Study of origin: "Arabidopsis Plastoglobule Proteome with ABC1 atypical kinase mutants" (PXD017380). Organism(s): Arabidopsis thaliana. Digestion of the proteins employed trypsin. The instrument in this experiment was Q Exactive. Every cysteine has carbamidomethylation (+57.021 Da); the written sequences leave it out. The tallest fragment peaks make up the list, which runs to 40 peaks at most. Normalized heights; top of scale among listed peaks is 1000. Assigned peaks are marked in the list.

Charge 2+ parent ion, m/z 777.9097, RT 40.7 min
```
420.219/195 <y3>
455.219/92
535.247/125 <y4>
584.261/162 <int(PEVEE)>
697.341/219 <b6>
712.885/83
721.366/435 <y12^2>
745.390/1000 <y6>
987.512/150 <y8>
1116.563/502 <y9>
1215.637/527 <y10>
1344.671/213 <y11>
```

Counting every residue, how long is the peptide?
It contains 13 residues.

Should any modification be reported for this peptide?
No modifications to list.

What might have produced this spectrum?
IPEVEEIPLDWSK, very high, 99%

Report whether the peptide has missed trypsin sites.
No missed sites.

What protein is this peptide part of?
F13K23.5 protein (F13K23.5, Q9LPW9), residues 108 to 120 (other genes whose proteins hold it: 3).

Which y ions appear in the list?
y3, y4, y6, y8, y9, y10, y11 and y12.